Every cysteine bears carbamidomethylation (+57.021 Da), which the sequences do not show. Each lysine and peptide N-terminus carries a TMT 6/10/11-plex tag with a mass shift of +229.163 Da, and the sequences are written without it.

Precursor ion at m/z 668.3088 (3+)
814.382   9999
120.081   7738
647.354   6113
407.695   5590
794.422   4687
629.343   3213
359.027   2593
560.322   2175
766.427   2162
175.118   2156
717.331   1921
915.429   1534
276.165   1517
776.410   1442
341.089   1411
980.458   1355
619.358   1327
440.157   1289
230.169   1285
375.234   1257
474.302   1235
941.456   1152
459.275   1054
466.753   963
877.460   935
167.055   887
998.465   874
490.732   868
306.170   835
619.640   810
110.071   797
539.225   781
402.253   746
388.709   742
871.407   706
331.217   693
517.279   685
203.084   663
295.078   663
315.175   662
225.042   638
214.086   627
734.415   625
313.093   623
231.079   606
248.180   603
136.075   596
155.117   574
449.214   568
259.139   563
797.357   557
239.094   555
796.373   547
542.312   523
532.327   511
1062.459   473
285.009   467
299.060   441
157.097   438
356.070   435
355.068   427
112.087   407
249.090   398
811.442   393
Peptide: TAGTSFM(ox)M(ox)TPY(ph)VVTR 0.99
Elemental formula: C81[13C]4H137N19[15N]O29PS2
Calculated monoisotopic mass: 2001.9144 Da
Precursor error: -4.9 ppm
Backbone bonds with an ion: 14 of 14
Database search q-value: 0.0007
Neutral mass: 2001.905 Da
Explained peaks: {"175.12": "y1", "276.17": "y2", "375.23": "y3", "474.30": "y4", "717.33": "y5", "814.38": "y6", "407.70": "y6²⁺", "915.43": "y7", "1062.46": "y8", "331.22": "b1", "402.25": "b2", "459.28": "b3", "560.32": "b4", "647.35": "b5", "794.42": "b6", "941.46": "b7", "259.14": "y2-NH3", "796.37": "y6-H2O", "797.36": "y6-NH3", "449.21": "y7-H2O²⁺", "998.47": "y8-CH4SO", "542.31": "b4-H2O", "629.34": "b5-H2O", "776.41": "b6-H2O", "877.46": "b7-CH4SO", "532.33": "a4", "619.36": "a5", "766.43": "a6", "231.08": "int M(ox)T-H2O", "249.09": "int M(ox)T", "295.08": "int M(ox)M(ox)", "313.09": "int PY(ph)-CO", "341.09": "int PY(ph)", "440.16": "int PY(ph)V", "539.23": "int PY(ph)VV", "112.09": "Imm-R-NH3", "120.08": "Imm-F", "136.08": "Imm-Y", "230.17": "whole tag"}

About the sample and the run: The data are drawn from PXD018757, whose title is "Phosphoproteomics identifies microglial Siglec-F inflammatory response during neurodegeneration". Species of origin: Mus musculus. Experimental condition: method: TMT labelled, phosphopeptide enrichment, LC-MS/MS; extract: phosphotyrosine enrichment. Digestion enzyme: trypsin. Fragmentation mode: HCD.